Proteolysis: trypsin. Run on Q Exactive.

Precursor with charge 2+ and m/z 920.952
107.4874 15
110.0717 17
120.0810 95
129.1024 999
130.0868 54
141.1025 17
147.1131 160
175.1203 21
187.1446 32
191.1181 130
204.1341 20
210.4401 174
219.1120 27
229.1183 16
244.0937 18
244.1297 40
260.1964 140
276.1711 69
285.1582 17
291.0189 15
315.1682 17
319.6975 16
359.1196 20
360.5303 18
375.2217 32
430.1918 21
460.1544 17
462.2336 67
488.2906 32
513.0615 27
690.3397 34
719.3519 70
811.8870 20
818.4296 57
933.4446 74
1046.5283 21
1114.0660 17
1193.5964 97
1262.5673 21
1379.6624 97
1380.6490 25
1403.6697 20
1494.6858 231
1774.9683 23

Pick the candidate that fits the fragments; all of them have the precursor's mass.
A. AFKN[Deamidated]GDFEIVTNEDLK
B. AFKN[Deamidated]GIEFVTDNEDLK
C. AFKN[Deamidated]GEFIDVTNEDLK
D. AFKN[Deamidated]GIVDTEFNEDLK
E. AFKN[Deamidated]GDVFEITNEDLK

C; AFKN[Deamidated]GEFIDVTNEDLK. Matched fragment ions of the b and y series: 11 for A, 10 for B, 14 for C, 9 for D and 10 for E.

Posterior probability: 99%
Assignments: [(129.1024, "y1-H2O"), (1494.6858, "y13"), (147.1131, "y1"), (260.1964, "y2"), (191.1181, "a2"), (1193.5964, "y10"), (1379.6624, "y12"), (120.0810, "F immonium"), (933.4446, "y8"), (719.3519, "y6"), (276.1711, "int(FK)"), (462.2336, "b4"), (818.4296, "y7"), (130.0868, "y1-NH3"), (244.1297, "int(KN[Deamidated])"), (690.3397, "y12++"), (375.2217, "y3"), (219.1120, "b2"), (430.1918, "int(KN[Deamidated]GE)"), (1046.5283, "y9"), (359.1196, "int(NED)"), (811.8870, "y14++"), (244.0937, "int(NE)"), (229.1183, "int(ID)")]